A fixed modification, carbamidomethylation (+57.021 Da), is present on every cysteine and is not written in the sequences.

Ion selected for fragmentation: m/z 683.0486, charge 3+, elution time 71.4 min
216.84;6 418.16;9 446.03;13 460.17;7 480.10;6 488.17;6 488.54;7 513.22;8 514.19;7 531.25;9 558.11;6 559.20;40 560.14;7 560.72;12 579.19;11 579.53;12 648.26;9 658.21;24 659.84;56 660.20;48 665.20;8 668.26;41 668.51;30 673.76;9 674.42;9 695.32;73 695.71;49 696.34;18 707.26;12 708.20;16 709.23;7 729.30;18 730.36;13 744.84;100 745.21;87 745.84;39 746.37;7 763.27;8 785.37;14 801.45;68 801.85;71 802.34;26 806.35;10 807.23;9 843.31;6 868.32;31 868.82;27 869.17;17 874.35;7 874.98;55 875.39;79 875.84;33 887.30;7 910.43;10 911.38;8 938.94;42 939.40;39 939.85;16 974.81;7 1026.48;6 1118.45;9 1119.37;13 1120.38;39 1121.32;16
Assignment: VAGAFLVAPPDVANPDIRPK
Conf.: 0.45
Competing matches: VAGAFLVAPPDVANPDLRPK (prob. 0.45)
I/L variants: identical fragment masses.
Identified fragments for the leading candidate:
216.84;6 [?] 418.16;9 [a5] 446.03;13 [b5] 460.17;7 [?] 480.10;6 [?] 488.17;6 [?] 488.54;7 [?] 513.22;8 [y4] 514.19;7 [?] 531.25;9 [a6] 558.11;6 [?] 559.20;40 [b6] 560.14;7 [b6 M+1] 560.72;12 [?] 579.19;11 [?] 579.53;12 [?] 648.26;9 [?] 658.21;24 [b7] 659.84;56 [y12(2+)] 660.20;48 [?] 665.20;8 [?] 668.26;41 [?] 668.51;30 [?] 673.76;9 [?] 674.42;9 [?] 695.32;73 [y13(2+)] 695.71;49 [?] 696.34;18 [?] 707.26;12 [y6-H2O] 708.20;16 [?] 709.23;7 [?] 729.30;18 [b8] 730.36;13 [?] 744.84;100 [y14(2+)] 745.21;87 [?] 745.84;39 [?] 746.37;7 [?] 763.27;8 [?] 785.37;14 [?] 801.45;68 [?] 801.85;71 [y15(2+)] 802.34;26 [?] 806.35;10 [?] 807.23;9 [?] 843.31;6 [?] 868.32;31 [?] 868.82;27 [?] 869.17;17 [?] 874.35;7 [?] 874.98;55 [?] 875.39;79 [y16(2+)] 875.84;33 [?] 887.30;7 [?] 910.43;10 [y8] 911.38;8 [?] 938.94;42 [y18(2+)] 939.40;39 [?] 939.85;16 [?] 974.81;7 [y19(2+)] 1026.48;6 [?] 1118.45;9 [?] 1119.37;13 [?] 1120.38;39 [?] 1121.32;16 [?]

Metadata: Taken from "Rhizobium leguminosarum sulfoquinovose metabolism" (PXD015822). Species sampled: Rhizobium cf. leguminosarum. Conditions of this sample: material: whole cell lysate; treatment: sulfoquinovose. The protease used was trypsin. Measured on LTQ Orbitrap Elite (CID). Expect fragment mass errors of up to 0.5 m/z.